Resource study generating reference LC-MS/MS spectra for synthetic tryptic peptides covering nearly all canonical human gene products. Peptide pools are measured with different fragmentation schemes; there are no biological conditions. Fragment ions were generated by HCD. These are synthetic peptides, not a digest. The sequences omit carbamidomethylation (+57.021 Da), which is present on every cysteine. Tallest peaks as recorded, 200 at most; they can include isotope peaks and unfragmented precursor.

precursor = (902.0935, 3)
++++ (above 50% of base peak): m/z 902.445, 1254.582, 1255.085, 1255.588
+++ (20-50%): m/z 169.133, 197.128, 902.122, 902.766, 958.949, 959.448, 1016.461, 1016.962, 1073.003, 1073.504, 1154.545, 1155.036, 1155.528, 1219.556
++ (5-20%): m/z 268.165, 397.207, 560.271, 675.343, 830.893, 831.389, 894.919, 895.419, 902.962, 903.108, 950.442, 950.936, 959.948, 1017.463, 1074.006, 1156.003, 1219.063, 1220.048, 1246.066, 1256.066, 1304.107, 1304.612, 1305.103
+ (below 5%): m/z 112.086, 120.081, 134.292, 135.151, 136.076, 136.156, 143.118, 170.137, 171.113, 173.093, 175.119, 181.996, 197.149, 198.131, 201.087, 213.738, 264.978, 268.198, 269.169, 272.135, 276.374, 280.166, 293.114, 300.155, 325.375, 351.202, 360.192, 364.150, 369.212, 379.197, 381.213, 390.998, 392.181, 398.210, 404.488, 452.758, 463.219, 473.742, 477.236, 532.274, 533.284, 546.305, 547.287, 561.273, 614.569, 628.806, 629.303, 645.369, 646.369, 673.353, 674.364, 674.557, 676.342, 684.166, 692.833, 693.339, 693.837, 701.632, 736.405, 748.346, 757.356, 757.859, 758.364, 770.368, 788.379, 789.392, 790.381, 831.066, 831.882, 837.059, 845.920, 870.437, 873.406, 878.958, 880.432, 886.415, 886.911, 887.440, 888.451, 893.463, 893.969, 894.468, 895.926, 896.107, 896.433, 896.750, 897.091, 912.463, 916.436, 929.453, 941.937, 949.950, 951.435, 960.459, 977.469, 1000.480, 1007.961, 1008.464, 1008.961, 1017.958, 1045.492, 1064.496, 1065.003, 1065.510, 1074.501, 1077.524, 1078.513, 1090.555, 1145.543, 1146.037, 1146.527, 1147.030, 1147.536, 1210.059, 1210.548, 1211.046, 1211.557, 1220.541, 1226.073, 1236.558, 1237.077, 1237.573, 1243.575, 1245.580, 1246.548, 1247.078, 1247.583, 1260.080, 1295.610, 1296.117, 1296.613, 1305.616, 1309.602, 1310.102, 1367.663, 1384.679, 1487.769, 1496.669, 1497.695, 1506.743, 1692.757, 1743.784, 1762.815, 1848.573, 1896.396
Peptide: PVAEYIDQQFEQYFRDESGLNR
Certainty: 99%
PTMs: none | Elemental formula: C120H174N32O40 | Precursor mass error: +0.8 ppm | Backbone bonds with an ion: 16 of 21 | Residues the ladder does not order: Y13-F14, R15-D16, S18-N21
What each peak is: 175.119 (y1); 546.305 (y5); 675.343 (y6); 473.742 (y8(2+)); 628.806 (y10(2+)); 692.833 (y11(2+)); 757.356 (y12(2+)); 830.893 (y13(2+)); 894.919 (y14(2+)); 958.949 (y15(2+)); 1016.461 (y16(2+)); 1073.003 (y17(2+)); 1154.545 (y18(2+)); 1219.063 (y19(2+)); 1254.582 (y20(2+)); 1304.107 (y21(2+)); 197.128 (b2); 268.165 (b3); 397.207 (b4); 560.271 (b5); 673.353 (b6); 788.379 (b7); 916.436 (b8); 272.135 (y2-17); 1496.669 (y12-17); 748.346 (y12-18(2+)); 949.950 (y15-18(2+)); 950.442 (y15-17(2+)); 1064.496 (y17-17(2+)); 1210.059 (y19-18(2+)); 1210.548 (y19-17(2+)); 1245.580 (y20-18(2+)); 1246.066 (y20-17(2+)); 379.197 (b4-18); 770.368 (b7-18); 169.133 (a2); 369.212 (a4); 532.274 (a5); 888.451 (a8); 143.118 (int. VA-28); 171.113 (int. VA); 173.093 (int. AE-28); 201.087 (int. AE); 293.114 (int. EY); 300.155 (int. VAE); 364.150 (int. AEY); 392.181 (int. YID); 463.219 (int. VAEY); 477.236 (int. AEYI); 112.086 (R-17 immonium); 120.081 (F immonium); 136.076 (Y immonium); 170.137 (a2 13C); 198.131 (b2 13C); 269.169 (b3 13C); 398.210 (b4 13C); 561.273 (b5 13C); 629.303 (y10(2+) 13C); 676.342 (y6 13C); 693.339 (y11(2+) 13C); 693.837 (y11(2+) 13C2); 757.859 (y12(2+) 13C); 758.364 (y12(2+) 13C2); 831.389 (y13(2+) 13C); 895.419 (y14(2+) 13C); 895.926 (y14(2+) 13C2); 896.433 (y14(2+) 13C3); 950.936 (y15-17(2+) 13C); 951.435 (y15-17(2+) 13C2); 959.448 (y15(2+) 13C); 959.948 (y15(2+) 13C2); 1016.962 (y16(2+) 13C); 1017.463 (y16(2+) 13C2); 1017.958 (y16(2+) 13C3); 1065.003 (y17-17(2+) 13C); 1065.510 (y17-17(2+) 13C2); 1073.504 (y17(2+) 13C); 1074.006 (y17(2+) 13C2); 1074.501 (y17(2+) 13C3); 1211.046 (y19-17(2+) 13C); 1211.557 (y19-17(2+) 13C2); 1219.556 (y19(2+) 13C); 1220.048 (y19(2+) 13C2); 1220.541 (y19(2+) 13C3); 1255.085 (y20(2+) 13C); 1255.588 (y20(2+) 13C2); 1304.612 (y21(2+) 13C); 1305.103 (y21(2+) 13C2); 1305.616 (y21(2+) 13C3)